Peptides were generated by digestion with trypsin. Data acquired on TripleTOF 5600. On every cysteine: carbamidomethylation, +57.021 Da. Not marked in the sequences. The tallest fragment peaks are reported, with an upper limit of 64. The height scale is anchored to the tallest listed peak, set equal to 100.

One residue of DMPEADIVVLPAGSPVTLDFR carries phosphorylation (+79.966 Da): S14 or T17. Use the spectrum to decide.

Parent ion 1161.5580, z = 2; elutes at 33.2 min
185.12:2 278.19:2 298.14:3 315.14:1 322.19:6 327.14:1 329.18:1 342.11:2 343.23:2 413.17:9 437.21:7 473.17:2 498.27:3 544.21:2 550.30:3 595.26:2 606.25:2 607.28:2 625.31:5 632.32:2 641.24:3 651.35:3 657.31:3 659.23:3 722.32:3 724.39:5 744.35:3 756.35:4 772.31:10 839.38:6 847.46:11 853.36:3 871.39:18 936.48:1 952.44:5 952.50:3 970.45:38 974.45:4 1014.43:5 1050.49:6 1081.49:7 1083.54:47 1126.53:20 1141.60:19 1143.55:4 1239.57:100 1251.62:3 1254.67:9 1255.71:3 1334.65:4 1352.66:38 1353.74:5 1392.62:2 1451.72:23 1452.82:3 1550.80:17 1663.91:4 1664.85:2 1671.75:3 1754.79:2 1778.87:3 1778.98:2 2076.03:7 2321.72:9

S14 bears the modification, and the peptide is DMPEADIVVLPAGS[Phospho]PVTLDFR. The ions y5 at 651.35, y7 at 847.46 and b16 at 1671.75 fit S14 and not T17.

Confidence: 99%
Peak assignments: 322.19 (y2) | 437.21 (y3) | 550.30 (y4) | 651.35 (y5) | 847.46 (y7) | 1239.57 (y11) | 1352.66 (y12) | 1451.72 (y13) | 1550.80 (y14) | 1663.91 (y15) | 2076.03 (y19) | 473.17 (b4) | 544.21 (b5) | 659.23 (b6) | 772.31 (b7) | 871.39 (b8) | 970.45 (b9) | 1083.54 (b10) | 1251.62 (b12) | 1671.75 (b16) | 1141.60 (y11-H3PO4) | 1254.67 (y12-H3PO4) | 1334.65 (y12-H2O) | 1353.74 (y13-H3PO4) | 1452.82 (y14-H3PO4) | 853.36 (b8-H2O) | 952.44 (b9-H2O) | 1754.79 (b17-H2O) | 298.14 (internal PEA)